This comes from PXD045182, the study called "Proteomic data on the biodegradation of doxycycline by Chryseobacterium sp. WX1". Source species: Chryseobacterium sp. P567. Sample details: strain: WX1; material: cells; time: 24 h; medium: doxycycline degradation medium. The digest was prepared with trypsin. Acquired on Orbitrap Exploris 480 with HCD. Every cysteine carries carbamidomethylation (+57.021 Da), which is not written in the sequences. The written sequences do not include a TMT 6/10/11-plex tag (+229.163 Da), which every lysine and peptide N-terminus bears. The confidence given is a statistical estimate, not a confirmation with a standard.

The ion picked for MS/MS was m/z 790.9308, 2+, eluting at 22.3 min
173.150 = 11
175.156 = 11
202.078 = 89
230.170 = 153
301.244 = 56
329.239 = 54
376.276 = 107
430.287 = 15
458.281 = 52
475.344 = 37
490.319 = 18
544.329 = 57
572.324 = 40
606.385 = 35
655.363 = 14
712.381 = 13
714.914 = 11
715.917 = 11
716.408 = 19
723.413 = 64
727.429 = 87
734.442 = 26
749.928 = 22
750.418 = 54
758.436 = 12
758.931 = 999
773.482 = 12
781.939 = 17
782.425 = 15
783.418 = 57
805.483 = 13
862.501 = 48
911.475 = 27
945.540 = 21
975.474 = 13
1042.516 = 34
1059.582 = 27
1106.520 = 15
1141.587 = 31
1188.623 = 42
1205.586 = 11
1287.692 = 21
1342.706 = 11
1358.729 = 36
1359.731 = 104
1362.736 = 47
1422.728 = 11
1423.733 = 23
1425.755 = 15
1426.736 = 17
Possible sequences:
- VENM[Oxidation]GAQMVK	99%
Molecular formula: C61[13C]8H119N15[15N]2O20S2
Explained intensity: 74%
Cleavages seen: 9 of 9
Observed mass: 1579.847 Da
Order not shown by the fragments: none
Labelled peaks: 230.17 tag ion, 301.24 a1, 329.24 b1, 376.28 y1, 430.29 a2, 458.28 b2, 475.34 y2, 544.33 a3, 572.32 b3, 606.39 y3, 655.36 b4-64, 712.38 b5-64, 734.44 y4, 758.93 p-64^2, 782.43 p-17^2, 783.42 b6-64, 805.48 y5, 862.50 y6, 911.48 b7-64, 945.54 y7-64, 975.47 b7, 1042.52 b8-64, 1059.58 y8-64, 1106.52 b8, 1141.59 b9-64, 1188.62 y9-64, 1205.59 b9